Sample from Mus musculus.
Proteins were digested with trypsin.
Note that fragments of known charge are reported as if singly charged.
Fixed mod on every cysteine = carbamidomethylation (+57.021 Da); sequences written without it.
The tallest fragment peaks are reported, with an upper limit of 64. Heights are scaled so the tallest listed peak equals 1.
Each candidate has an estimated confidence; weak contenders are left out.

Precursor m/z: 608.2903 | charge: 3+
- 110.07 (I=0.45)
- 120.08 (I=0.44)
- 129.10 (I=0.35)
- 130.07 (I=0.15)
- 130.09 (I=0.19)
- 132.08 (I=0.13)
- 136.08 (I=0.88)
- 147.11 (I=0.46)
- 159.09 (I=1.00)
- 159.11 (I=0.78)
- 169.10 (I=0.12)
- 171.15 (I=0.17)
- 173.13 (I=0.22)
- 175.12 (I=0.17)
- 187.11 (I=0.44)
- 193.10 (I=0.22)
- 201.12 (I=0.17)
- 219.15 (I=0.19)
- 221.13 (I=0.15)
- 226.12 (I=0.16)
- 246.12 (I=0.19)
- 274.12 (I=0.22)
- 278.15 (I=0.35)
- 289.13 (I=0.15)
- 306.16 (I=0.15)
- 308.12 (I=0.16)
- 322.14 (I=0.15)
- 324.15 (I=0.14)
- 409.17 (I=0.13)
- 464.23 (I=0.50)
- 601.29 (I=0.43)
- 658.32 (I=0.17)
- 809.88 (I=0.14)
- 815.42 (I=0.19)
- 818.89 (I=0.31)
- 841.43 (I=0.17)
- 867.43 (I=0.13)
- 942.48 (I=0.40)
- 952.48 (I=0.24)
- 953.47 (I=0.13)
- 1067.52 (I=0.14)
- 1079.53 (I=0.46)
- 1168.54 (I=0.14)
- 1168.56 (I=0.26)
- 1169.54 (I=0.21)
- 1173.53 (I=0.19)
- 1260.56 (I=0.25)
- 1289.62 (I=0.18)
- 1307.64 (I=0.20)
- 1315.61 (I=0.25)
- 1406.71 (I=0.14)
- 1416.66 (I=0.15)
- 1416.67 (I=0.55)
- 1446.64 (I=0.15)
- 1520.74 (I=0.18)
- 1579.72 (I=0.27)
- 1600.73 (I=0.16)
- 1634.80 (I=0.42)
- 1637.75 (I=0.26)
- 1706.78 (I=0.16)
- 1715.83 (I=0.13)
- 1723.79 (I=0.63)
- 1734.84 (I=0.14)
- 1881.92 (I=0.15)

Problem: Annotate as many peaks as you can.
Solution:
- 110.07: imm H
- 120.08: imm F
- 129.10: y1-H2O
- 130.09: y1-NH3
- 136.08: imm Y
- 147.11: y1
- 159.09: imm W
- 159.11: a2
- 169.10: b2-H2O
- 187.11: b2
- 226.12: b3-H2O
- 278.15: y2
- 308.12: internal SGY
- 322.14: internal GYT
- 324.15: internal HW
- 409.17: internal SGYT
- 464.23: y3
- 601.29: y4
- 658.32: y10^2+
- 809.88: y13-H2O^2+
- 815.42: y6
- 818.89: y13^2+
- 952.48: y7
- 1168.56: y9
- 1416.67: y11
- 1723.79: y14

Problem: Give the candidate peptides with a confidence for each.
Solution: VSGYTFTDHTIHWMK
Assignment confidence: 0.99
Could also be: none

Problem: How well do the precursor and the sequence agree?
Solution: Calc. m/z 608.2909, error -1.0 ppm.

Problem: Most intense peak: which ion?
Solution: Assignment for m/z 159.09: imm W, i.e. the immonium ion of tryptophan.

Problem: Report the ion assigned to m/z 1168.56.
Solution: At m/z 1168.56 the ion is y9, which denotes the last 9 residues (TDHTIHWMK), charge 1+.